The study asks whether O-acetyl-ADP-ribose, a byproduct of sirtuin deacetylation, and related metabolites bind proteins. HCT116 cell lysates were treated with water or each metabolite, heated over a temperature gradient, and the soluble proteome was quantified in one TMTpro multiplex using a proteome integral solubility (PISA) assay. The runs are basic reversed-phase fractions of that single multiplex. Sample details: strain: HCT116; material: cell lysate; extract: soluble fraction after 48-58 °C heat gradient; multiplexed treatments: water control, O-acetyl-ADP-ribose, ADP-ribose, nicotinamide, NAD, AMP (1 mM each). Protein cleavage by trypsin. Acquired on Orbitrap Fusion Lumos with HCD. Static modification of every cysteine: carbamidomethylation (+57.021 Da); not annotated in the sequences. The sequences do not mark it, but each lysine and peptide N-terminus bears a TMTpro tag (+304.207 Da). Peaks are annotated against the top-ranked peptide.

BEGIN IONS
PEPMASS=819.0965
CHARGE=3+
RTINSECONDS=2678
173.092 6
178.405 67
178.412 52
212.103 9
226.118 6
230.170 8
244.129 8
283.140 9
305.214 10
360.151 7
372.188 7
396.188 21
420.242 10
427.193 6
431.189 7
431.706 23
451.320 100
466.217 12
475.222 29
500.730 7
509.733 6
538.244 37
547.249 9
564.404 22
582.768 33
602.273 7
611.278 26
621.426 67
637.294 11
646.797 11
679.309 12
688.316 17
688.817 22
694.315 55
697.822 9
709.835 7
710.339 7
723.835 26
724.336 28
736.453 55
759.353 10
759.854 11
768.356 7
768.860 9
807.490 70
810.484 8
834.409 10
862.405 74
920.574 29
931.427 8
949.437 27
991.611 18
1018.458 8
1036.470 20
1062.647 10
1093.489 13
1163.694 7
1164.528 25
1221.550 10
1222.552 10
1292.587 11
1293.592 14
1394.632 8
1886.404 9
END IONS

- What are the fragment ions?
  451.320 y1 | 564.404 y2 | 621.426 y3 | 736.453 y4 | 807.490 y5 | 920.574 y6 | 991.611 y7 | 1062.647 y8 | 1163.694 y9 | 420.242 b1 | 637.294 b3 | 694.315 b4 | 862.405 b6 | 949.437 b7 | 1036.470 b8 | 1093.489 b9 | 1164.528 b10 | 1221.550 b11 | 1292.587 b12 | 931.427 b7-H2O | 1018.458 b8-H2O | 834.409 a6 | 173.092 int. AT | 212.103 int. GGP | 226.118 int. GPA | 244.129 int. ATA | 283.140 int. GGPA | 305.214 cleaved tag | 1222.552 b11 iso1 | 1293.592 b12 iso1

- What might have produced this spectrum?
  DCGGPASSGAGATAALADGLK (confident, 99%)

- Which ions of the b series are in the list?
  b1, b3, b4, b6, b7, b8, b9, b10, b11 and b12.

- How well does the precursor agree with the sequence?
  The calculated m/z is 819.0963, so the error is +0.3 ppm.

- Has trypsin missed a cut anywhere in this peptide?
  None present.